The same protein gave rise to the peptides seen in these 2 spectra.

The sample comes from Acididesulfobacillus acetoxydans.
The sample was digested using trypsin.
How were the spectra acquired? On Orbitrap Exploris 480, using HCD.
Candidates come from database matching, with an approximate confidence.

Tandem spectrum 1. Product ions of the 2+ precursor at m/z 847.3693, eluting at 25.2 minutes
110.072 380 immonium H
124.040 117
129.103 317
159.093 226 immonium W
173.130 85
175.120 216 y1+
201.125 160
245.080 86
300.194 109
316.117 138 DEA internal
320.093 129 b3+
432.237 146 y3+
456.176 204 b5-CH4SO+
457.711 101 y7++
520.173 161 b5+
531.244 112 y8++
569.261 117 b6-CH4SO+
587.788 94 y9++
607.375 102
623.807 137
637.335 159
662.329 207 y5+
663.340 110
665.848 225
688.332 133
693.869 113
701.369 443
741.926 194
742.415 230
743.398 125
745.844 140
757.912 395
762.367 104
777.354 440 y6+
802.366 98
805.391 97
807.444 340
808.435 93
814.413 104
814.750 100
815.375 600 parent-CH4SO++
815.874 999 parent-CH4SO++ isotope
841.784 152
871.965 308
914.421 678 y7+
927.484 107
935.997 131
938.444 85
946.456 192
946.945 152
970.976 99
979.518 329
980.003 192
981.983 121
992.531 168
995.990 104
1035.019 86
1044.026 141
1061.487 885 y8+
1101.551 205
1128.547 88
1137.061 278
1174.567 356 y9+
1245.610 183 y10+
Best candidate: GM[Oxidation]DEAIFHDTEAWR 99%

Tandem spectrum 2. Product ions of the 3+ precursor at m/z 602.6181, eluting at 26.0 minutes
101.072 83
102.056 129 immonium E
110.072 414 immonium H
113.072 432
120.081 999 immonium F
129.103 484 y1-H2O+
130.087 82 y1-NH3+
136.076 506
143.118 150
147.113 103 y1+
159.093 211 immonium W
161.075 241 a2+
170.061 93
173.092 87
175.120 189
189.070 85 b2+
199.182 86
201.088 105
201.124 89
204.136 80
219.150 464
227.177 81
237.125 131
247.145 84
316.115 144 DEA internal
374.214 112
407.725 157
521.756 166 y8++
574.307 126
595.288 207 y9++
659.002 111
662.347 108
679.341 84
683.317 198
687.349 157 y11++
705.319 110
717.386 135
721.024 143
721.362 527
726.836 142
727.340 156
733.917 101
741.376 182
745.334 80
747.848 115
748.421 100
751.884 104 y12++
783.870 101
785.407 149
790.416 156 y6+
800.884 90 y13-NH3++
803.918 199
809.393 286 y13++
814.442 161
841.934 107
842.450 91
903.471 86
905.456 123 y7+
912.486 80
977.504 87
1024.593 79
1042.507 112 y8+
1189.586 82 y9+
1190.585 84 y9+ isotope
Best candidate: GMDEAIFHDTEAWRK 99%

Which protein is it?
Cytosolic protein (DEACI_0978, A0A8S0W9E1).

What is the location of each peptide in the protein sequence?
GMDEAIFHDTEAWR (40-53), GMDEAIFHDTEAWRK (40-54).

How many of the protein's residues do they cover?
Coverage 9% (15/171 residues).